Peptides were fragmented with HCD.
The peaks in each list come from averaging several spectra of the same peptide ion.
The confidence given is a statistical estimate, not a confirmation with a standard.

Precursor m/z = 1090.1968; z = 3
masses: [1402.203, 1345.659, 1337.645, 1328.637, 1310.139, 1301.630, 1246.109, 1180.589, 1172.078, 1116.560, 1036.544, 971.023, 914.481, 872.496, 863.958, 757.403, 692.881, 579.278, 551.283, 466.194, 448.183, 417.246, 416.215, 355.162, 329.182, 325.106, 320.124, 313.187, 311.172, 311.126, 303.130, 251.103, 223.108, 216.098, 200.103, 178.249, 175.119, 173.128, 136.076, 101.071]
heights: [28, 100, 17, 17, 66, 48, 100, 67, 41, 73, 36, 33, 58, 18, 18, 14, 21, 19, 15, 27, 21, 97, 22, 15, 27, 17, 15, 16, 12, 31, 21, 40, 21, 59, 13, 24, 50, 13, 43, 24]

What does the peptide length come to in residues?
The peptide is 28 residues long.

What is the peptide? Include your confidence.
YSSQLAQMQC[+57.0215]MITNVEAQLAEIRADLER
Chance of being right: 0.99
Also possible: none

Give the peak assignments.
101.07: imm(Q), 136.08: imm(Y), 175.12: y(1), 200.10: int AQ, 216.10: int SQ, 223.11: a(2), 251.10: b(2), 303.13: int SSQ, 311.17: int SQL-H2O, 313.19: int QLA, 320.12: b(3)-H2O, 329.18: int SQL, 416.22: int SSQL, 417.25: y(3), 448.18: b(4)-H2O, 466.19: b(4), 551.28: a(5), 579.28: b(5), 692.88: y(12)²⁺, 757.40: y(13)²⁺, 863.96: y(15)²⁺, 872.50: y(7), 914.48: y(16)²⁺, 971.02: y(17)²⁺, 1036.54: y(18)²⁺, 1116.56: y(19)²⁺, 1172.08: y(20)-NH3²⁺, 1180.59: y(20)²⁺, 1246.11: y(21)²⁺, 1301.63: y(22)-NH3²⁺, 1310.14: y(22)²⁺, 1345.66: y(23)²⁺, 1402.20: y(24)²⁺